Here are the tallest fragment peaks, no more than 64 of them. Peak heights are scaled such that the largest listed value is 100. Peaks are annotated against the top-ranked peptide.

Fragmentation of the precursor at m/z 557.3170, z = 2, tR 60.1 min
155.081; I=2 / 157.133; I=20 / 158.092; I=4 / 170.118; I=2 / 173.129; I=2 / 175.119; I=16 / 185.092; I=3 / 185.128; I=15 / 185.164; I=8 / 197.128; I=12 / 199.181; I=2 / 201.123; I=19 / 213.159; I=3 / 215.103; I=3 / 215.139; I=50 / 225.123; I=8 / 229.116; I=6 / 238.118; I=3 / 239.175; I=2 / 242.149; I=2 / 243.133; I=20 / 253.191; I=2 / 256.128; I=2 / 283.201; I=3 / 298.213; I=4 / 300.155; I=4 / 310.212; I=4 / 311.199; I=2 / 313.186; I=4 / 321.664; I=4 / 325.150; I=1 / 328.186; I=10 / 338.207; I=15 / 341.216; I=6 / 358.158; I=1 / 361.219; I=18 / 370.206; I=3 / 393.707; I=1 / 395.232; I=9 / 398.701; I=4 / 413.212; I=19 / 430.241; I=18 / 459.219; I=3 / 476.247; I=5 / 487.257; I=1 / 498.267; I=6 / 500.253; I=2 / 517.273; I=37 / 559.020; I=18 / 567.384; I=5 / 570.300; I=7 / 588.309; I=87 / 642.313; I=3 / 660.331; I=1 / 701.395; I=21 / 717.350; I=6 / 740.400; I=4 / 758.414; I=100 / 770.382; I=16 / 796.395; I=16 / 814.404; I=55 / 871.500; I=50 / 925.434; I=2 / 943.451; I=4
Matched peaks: y1 at 175.119; y4 at 430.241; y5 at 517.273; y6 at 588.309; y7 at 701.395; y8 at 758.414; y9 at 871.500; b2 at 243.133; y1-NH3 at 158.092; y4-NH3 at 413.212; y6-H2O at 570.300; y8-H2O at 740.400; b2-H2O at 225.123; b3-H2O at 338.207; b4-H2O at 395.232; a2 at 215.139; int LA-CO at 157.133; int SP at 185.092; int LA at 185.128; int ASP-H2O at 238.118; int GLA at 242.149; int ASP at 256.128
Peptide: ELLGLASPSAR
Probability: 99%
Also possible: none close
Modified residues: none | Calculated mass: 1112.6190 Da | Mass error: +0.4 ppm | Intensity explained: 65% | Backbone bonds with an ion: 7 of 10 | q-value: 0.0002 | Neutral mass: 1112.619 Da | Order not shown by the fragments: E1-L2, P8-A10

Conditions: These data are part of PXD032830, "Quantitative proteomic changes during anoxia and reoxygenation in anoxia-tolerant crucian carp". Experimental condition: organism: Carassius carassius. Protease for the digest: trypsin. Instrument | Q Exactive.